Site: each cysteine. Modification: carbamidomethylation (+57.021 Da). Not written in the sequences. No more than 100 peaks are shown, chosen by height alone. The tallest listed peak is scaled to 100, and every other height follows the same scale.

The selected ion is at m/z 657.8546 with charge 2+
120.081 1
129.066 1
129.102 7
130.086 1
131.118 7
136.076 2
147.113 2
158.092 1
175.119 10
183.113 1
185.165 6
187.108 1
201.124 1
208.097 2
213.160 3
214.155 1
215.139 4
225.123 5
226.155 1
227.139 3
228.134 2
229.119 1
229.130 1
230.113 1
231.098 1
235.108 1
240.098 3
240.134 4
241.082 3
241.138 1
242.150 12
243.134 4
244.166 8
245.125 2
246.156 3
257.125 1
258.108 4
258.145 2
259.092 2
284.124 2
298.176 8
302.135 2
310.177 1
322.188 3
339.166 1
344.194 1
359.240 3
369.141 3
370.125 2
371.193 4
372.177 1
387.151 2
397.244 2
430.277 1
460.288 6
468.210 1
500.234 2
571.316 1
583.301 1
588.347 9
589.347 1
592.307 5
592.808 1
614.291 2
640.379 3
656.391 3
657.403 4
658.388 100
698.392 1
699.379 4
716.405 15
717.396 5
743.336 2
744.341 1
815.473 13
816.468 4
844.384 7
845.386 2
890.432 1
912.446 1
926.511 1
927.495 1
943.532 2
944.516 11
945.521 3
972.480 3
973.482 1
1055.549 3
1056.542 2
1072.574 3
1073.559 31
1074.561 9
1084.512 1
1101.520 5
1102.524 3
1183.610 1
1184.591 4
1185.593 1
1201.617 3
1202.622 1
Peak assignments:
1073.559 → y(9)
716.405 → y(6)
815.473 → y(7)
242.150 → b(2)
944.516 → y(8)
175.119 → y(1)
588.347 → y(5)
1074.561 → y(9) iso1
460.288 → y(4)
592.307 → y(10)-H2O++
225.123 → b(2)-NH3
1184.591 → y(10)-NH3
215.139 → internal-TL
258.108 → internal-QE
699.379 → y(6)-NH3
371.193 → b(3)
1055.549 → y(9)-H2O
359.240 → y(3)
369.141 → internal-QEQ[+0.9840]-H2O
240.098 → internal-QE-H2O
1201.617 → y(10)
945.521 → y(8) iso1
246.156 → y(2)
241.082 → internal-EQ[+0.9840]-H2O
387.151 → internal-QEQ[+0.9840]
259.092 → internal-EQ[+0.9840]
228.134 → internal-VQ
500.234 → b(4)
926.511 → y(8)-H2O
1185.593 → y(10)-NH3 iso1
158.092 → y(1)-NH3
214.155 → a(2)
230.113 → internal-QT
571.316 → y(5)-NH3
589.347 → y(5) iso1
229.130 → y(2)-NH3
229.119 → internal-Q[+0.9840]V
698.392 → y(6)-H2O
1202.622 → y(10) iso1
201.124 → internal-Q[+0.9840]V-CO
257.125 → internal-QQ
231.098 → internal-EQ[+0.9840]-CO
592.808 → y(10)-H2O++ iso1
1183.610 → y(10)-H2O
927.495 → y(8)-NH3
Call: IQEQ[+0.9840]VQQTLAR (almost certain)
Mods: deamidation on Q4; Molecular formula: C55H95N17O20; Calculated mass: 1313.6939 Da; Error: +0.5 ppm; Bond coverage: 10 of 10; Protein: Plakophilin-2 (PKP2, Q99959); Protein's organism: Homo sapiens; Measured neutral mass: 1313.695 Da; Residues the ladder does not order: none

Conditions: The sample under study is from Homo sapiens. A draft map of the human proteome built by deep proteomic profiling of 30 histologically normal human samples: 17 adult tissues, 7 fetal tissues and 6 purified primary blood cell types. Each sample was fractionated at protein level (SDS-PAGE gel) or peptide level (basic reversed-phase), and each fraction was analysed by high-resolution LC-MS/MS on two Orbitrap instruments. Sample conditions: clinical group: histologically normal; time: fetal; material: heart; extract: basic reversed-phase peptide fractionation; method: basic reversed-phase fractionation, LTQ Orbitrap Elite; fraction: 21. The sample was digested using trypsin. Fragmentation mode: HCD.